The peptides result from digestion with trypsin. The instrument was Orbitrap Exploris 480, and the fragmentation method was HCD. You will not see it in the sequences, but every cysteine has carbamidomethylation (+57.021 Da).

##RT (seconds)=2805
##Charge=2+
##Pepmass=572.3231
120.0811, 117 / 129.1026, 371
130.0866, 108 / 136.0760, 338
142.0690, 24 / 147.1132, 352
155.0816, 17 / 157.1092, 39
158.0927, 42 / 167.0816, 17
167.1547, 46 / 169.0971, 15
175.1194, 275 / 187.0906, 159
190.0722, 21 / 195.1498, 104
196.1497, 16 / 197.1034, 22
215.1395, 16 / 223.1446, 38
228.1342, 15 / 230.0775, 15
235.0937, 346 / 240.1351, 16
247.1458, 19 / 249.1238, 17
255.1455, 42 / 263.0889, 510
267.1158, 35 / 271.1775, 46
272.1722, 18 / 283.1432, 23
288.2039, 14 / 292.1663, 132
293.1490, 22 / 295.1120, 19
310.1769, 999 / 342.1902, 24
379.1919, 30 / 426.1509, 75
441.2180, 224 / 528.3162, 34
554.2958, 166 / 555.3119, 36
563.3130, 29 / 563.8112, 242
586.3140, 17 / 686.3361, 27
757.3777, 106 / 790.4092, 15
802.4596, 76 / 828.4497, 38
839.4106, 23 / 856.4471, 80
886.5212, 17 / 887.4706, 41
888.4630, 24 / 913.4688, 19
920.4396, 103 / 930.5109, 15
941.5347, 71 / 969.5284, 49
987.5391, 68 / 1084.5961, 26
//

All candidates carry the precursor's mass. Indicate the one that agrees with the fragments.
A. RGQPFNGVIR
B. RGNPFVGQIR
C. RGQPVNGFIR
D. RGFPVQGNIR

A fits best.

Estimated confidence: near certain, 99%
Matched peaks: 175.12: y1; 563.81: precursor-NH3++; 120.08: F immonium; 757.38: b7; 856.45: b8; 802.46: y7; 941.53: a9; 987.54: y9; 969.53: b9; 271.18: y2-NH3; 158.09: y1-NH3; 157.11: y1-H2O; 828.45: a8; 379.19: b7++; 342.19: b3; 839.41: b8-NH3; 283.14: int GQP; 197.10: b2-NH3; 586.31: b5; 930.51: y8; 288.20: y2